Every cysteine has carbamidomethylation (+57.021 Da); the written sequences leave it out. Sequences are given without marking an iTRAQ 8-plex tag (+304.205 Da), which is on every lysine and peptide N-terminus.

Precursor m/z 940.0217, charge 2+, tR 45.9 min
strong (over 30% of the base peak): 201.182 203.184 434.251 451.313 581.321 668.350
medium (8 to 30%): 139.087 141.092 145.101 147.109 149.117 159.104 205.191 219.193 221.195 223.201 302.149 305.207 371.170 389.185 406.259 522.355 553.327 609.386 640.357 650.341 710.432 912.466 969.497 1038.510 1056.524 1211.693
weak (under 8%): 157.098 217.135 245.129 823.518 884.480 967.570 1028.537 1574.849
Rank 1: EFSPFGSITSAK
Assignment confidence: almost certain, 99%
PTMs: only the fixed ones; Molecular formula: C72[13C]14H135N19[15N]2O25; Precursor error: -3.2 ppm; Share of listed intensity explained: 61%; Backbone bonds with an ion: 10 of 11; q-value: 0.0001; Residues whose order the peaks leave open: P4-F5
Peak assignments:
434.25  b(1)
668.35  b(3)
581.32  b(2)
451.31  y(1)
650.34  b(3)-H2O
553.33  a(2)
640.36  a(3)
1056.52  b(7)
710.43  y(4)
406.26  a(1)
609.39  y(3)
1038.51  b(7)-H2O
522.36  y(2)
1211.69  y(9)
302.15  PFG internal
969.50  b(6)
912.47  b(5)
967.57  y(7)
217.14  PF-CO internal
1028.54  a(7)
245.13  PF internal
823.52  y(5)
884.48  a(5)

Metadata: Sample origin: Capra hircus. Sample details: strain: Anhui white goat; material: ovary; itraq mix: prepubertal and pubertal ovaries. The digestion used trypsin. Instrument for these spectra: Q Exactive HF.